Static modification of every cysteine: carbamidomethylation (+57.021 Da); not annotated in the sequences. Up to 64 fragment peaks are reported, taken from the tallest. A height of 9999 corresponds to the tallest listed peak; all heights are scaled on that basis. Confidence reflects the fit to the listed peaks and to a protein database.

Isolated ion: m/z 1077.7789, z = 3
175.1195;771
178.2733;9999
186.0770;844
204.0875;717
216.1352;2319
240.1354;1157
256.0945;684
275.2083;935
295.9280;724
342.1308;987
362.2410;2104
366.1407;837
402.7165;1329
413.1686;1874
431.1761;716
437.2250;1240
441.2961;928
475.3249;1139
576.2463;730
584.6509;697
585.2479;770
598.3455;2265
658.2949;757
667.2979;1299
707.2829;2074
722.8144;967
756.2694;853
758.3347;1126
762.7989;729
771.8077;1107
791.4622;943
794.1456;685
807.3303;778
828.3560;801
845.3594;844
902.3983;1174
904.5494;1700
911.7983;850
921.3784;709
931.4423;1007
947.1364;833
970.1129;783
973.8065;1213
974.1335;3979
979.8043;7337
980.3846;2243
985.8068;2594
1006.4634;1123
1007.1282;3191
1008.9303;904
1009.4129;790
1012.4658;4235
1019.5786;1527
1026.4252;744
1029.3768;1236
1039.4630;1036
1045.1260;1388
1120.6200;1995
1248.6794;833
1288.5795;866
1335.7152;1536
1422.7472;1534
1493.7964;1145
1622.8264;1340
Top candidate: RGLRDS(ph)HS(ph)S(ph)EEDEASSQTDLSQTISKK
Conf.: confident, 98%
Intensity explained: 25% | Order not shown by the fragments: R1-D5, S6-H7, S8-D12, S21-T23
What each peak is: 275.2083 -> y2 | 362.2410 -> y3 | 402.7165 -> b7-H3PO4²⁺ | 475.3249 -> y4 | 598.3455 -> b5 | 756.2694 -> b12-H3PO4²⁺ | 791.4622 -> y7 | 902.3983 -> b7 | 904.5494 -> y8 | 1019.5786 -> y9 | 1045.1260 -> p-H3PO4³⁺ | 1120.6200 -> y10 | 1248.6794 -> y11 | 1335.7152 -> y12 | 1422.7472 -> y13 | 1493.7964 -> y14 | 1622.8264 -> y15

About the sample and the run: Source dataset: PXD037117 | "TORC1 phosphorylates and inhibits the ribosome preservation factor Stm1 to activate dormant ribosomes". Species listed for the study: Saccharomyces cerevisiae and Homo sapiens. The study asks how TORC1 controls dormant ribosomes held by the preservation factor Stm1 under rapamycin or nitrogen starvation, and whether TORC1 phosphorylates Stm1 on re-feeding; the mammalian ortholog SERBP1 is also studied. Sample conditions: extract: phosphopeptides (Fe(III)-IMAC enrichment). Analysis was carried out on Orbitrap Fusion Lumos.